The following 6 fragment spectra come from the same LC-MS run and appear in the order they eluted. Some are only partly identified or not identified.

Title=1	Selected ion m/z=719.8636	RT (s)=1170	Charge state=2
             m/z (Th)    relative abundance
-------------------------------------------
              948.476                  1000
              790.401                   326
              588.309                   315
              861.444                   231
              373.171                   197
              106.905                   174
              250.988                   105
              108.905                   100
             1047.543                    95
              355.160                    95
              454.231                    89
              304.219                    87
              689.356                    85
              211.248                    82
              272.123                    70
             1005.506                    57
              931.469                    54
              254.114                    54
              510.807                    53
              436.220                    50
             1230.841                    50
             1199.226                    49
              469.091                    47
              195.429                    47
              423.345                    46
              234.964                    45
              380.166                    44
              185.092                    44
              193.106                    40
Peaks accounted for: 588.309 y6, 689.356 y7 +T, 790.401 y8 +T, 861.444 y9 +A, 948.476 y10 +S, 1047.543 y11 +V, 272.123 b3-H2O, 373.171 b4-H2O, 185.092 int(PS)
What it could be:
* TSTTVSATTPSAGTR picked at isotope +1, 90%

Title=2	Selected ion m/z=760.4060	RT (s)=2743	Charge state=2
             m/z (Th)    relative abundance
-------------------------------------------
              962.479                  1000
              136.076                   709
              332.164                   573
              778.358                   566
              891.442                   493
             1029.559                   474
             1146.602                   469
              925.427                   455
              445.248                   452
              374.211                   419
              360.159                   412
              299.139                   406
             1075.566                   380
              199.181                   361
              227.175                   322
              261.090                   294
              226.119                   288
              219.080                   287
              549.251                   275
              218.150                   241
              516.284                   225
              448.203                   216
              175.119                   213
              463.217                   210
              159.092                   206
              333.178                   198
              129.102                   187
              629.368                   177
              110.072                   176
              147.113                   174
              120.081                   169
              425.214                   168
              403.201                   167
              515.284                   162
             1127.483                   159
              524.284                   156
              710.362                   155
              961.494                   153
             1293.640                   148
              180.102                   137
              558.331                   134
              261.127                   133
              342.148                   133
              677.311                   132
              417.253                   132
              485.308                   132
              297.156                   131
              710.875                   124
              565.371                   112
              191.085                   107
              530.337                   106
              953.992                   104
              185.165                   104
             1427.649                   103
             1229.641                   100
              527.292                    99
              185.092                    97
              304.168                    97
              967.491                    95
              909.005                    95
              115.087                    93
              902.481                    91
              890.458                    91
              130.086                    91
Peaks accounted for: 147.113 y1 +K, 218.150 y2 +A, 333.178 y3 +D, 448.203 y4 +N(+0.98), 549.251 y5 +T, 677.311 y6 +Q, 778.358 y7 +T, 891.442 y8 +L, 962.479 y9 +A, 1075.566 y10 +L, 1146.602 y11 +A, 1293.640 y12 +M(+15.99), 227.175 b2 +IL, 374.211 b3 +M(+15.99), 445.248 b4 +A, 558.331 b5 +L, 629.368 b6 +A, 129.102 y1-H2O, 130.086 y1-NH3, 1229.641 y12-CH4SO, 565.371 b6-CH4SO, 199.181 a2, 417.253 a4, 530.337 a5, 191.085 int(M(+15.99)A-CO), 219.080 int(M(+15.99)A), 261.127 int(LM(+15.99)), 332.164 int(LM(+15.99)A), 403.201 int(M(+15.99)ALA)
What it could be:
* ILM(+15.99)ALALTQTN(+0.98)DAK, 99%

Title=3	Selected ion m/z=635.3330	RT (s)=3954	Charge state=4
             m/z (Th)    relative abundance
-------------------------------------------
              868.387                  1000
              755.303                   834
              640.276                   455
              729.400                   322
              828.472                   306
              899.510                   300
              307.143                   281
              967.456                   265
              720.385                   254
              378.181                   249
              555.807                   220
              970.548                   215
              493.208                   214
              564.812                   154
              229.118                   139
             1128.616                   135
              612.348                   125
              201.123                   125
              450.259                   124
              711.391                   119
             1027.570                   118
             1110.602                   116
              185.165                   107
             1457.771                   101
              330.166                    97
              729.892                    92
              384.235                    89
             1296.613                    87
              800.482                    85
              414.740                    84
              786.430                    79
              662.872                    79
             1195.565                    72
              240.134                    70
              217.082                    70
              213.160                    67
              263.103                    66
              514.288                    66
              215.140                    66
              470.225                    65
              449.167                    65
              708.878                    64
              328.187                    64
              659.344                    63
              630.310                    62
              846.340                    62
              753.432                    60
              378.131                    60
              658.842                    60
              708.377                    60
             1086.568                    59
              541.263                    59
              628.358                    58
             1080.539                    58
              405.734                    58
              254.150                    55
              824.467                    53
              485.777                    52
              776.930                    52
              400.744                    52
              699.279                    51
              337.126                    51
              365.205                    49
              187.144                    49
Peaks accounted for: 307.143 y2 +C(+57.02)K, 378.181 y3 +A, 493.208 y4 +D, 640.276 y5 +F, 755.303 y6 +D, 868.387 y7 +L, 967.456 y8 +V, 1080.539 y9 +L, 1195.565 y10 +D, 1296.613 y11 +T, 384.235 b3 +INR, 628.358 b5 +PF, 729.400 b6 +T, 365.205 b6++, 828.472 b7 +V, 414.740 b7++, 899.510 b8 +A, 450.259 b8++, 970.548 b9 +A, 485.777 b9++, 1027.570 b10 +G, 514.288 b10++, 1128.616 b11 +T, 564.812 b11++, 1457.771 b14 +LTD, 711.391 b6-H2O, 405.734 b7-H2O++, 1110.602 b11-H2O, 555.807 b11-H2O++, 612.348 b12-H2O++, 662.872 b13-H2O++, 720.385 b14-H2O++, 776.930 b15-H2O++, 800.482 a7, 185.165 int(LV-CO), 187.144 int(TL-CO), 201.123 int(TV), 213.160 int(LV), 215.140 int(TL), 217.082 int(TD), 229.118 int(DL), 263.103 int(DF), 328.187 int(DLV), 330.166 int(LTD), 378.131 int(DFD), 449.167 int(DFDA)
What it could be:
* INRPFTVAAGTLTDLVLDFDAC(+57.02)K picked at isotope +1, 99%

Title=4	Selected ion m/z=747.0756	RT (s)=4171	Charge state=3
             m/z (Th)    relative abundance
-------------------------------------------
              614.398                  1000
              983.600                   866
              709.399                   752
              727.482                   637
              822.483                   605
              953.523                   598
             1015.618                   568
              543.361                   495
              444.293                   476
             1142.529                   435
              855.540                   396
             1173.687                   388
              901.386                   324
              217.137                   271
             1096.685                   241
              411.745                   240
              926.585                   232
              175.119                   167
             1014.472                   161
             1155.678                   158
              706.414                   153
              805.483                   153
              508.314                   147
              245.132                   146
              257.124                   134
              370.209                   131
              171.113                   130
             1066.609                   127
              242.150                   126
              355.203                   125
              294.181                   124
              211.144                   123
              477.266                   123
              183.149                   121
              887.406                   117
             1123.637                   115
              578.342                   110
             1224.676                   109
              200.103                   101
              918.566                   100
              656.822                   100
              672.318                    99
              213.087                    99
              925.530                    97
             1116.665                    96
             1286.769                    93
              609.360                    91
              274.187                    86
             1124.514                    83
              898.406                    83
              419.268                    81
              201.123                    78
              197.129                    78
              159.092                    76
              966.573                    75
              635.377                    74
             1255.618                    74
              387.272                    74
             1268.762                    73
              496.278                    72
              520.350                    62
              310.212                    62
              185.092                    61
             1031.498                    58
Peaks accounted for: 175.119 y1 +R, 274.187 y2 +V, 387.272 y3 +L, 444.293 y4 +G, 543.361 y5 +V, 614.398 y6 +A, 727.482 y7 +L, 855.540 y8 +Q, 926.585 y9 +A, 983.600 y10 +G, 1096.685 y11 +I, 245.132 b2 +ML, 672.318 b6, 901.386 b9 +GGD, 1014.472 b10 +L, 1142.529 b11 +Q, 1255.618 b12 +I, 966.573 y10-NH3, 1124.514 b11-H2O, 217.137 a2, 171.113 int(IG), 200.103 int(AQ), 201.123 int(LS), 242.150 int(LQ), 257.124 int(GAQ), 370.209 int(QIGA), 159.092 immonium W
What it could be:
* MLSGPWGGDLQIGAQLAVGLVR picked at isotope +1, 99%

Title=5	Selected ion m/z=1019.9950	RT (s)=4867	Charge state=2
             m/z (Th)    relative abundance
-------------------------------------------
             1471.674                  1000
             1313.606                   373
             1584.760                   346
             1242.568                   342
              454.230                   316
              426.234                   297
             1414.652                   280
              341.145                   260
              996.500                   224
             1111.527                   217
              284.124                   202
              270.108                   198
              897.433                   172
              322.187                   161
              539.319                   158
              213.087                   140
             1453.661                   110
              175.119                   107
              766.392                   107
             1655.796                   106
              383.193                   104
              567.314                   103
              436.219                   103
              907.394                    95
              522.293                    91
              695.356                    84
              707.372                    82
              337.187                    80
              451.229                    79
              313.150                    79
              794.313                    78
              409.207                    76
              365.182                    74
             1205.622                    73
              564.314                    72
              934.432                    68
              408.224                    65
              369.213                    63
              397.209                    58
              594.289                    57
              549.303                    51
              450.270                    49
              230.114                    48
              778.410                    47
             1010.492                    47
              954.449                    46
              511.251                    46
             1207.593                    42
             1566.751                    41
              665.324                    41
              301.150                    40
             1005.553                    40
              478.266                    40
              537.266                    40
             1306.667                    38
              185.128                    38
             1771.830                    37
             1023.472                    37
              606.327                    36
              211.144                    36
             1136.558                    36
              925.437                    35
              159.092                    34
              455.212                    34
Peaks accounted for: 175.119 y1 +R, 322.187 y2 +F, 451.229 y3 +E, 564.314 y4 +L, 695.356 y5 +M, 766.392 y6 +A, 897.433 y7 +M, 996.500 y8 +V, 1111.527 y9 +D, 1242.568 y10 +M, 1313.606 y11 +A, 1414.652 y12 +T, 1471.674 y13 +G, 1584.760 y14 +L, 1655.796 y15 +A, 383.193 b4, 454.230 b5 +A, 567.314 b6 +L, 1453.661 y13-H2O, 1566.751 y14-H2O, 925.437 y17-H2O++, 365.182 b4-H2O, 436.219 b5-H2O, 549.303 b6-H2O, 606.327 b7-H2O, 707.372 b8-H2O, 778.410 b9-H2O, 426.234 a5, 539.319 a6, 1010.492 precursor-H2O++, 185.128 int(AL), 213.087 int(PD), 230.114 int(GTA), 270.108 int(GPD), 284.124 int(PDA), 341.145 int(GPDA), 397.209 int(PDAL)
What it could be:
* IGPDALGTAMDVMAMLEFR picked at isotope +1, 99%

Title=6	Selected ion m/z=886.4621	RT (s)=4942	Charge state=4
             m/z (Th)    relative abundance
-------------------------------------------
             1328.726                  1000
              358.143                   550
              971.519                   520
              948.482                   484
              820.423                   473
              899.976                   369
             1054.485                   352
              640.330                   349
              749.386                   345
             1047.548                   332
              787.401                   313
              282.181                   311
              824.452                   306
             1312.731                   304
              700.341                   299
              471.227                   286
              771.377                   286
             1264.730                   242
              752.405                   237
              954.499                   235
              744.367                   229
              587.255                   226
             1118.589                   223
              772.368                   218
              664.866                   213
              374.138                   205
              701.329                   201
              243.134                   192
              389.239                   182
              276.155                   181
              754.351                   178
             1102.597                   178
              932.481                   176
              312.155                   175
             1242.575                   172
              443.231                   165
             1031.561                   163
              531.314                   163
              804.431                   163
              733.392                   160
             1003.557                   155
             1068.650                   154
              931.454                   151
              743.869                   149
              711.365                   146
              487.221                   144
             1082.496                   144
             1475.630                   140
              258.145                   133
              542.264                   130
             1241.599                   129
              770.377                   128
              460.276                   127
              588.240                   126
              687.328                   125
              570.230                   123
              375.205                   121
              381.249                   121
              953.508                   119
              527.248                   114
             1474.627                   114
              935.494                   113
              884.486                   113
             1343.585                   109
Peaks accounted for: 276.155 y2 +EK, 389.239 y3 +I, 460.276 y4 +A, 531.314 y5 +A, 749.386 y7 +AM(+15.99), 820.423 y8 +A, 948.482 y9 +Q, 1047.548 y10 +V, 1118.589 y11 +A, 1328.726 y13 +PL, 664.866 y13++, 899.976 y17++, 935.494 y18++ +A, 282.181 b3 +LAP, 381.249 b4 +V, 711.365 b7 +DTN, 824.452 b8 +L, 971.519 b9 +F, 258.145 y2-H2O, 884.486 y9-CH4SO, 931.454 y9-NH3, 1264.730 y13-CH4SO, 953.508 b9-H2O, 954.499 b9-NH3, 243.134 int(IE), 312.155 int(PVD), 358.143 int(PEM), 375.205 int(NLF), 471.227 int(PEML), 527.248 int(PVDTN), 587.255 int(PGGFNN), 640.330 int(PVDTNL)
What it could be:
* LAPVDTNLFPGGFNNLAPEMLPLAVQAAM(+15.99)AAIEK picked at isotope +3, 40%
* LAPVDTNLFPGGFNN(+0.98)LAPEMLPLAVQAAM(+15.99)AAIEK picked at isotope +2, 30%
* LAPVDTNLFPGGFN(+0.98)NLAPEMLPLAVQAAM(+15.99)AAIEK picked at isotope +2, 30%

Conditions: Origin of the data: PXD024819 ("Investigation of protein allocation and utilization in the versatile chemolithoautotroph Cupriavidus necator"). Sample source (organism): Cupriavidus necator H16. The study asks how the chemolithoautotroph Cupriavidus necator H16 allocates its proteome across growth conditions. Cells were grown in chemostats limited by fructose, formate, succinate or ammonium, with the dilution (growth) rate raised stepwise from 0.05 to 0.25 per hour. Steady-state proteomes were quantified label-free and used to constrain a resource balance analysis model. Recorded for this sample: strain: H16 (DSM 428); genome: GCA_000009285.2; material: whole cells; setting: chemostat steady state; medium: minimal medium, ammonium limitation (fructose carbon source); dilution rate: 0.20 per hour. Proteolysis: trypsin. MS/MS on Q Exactive HF, fragmentation by HCD.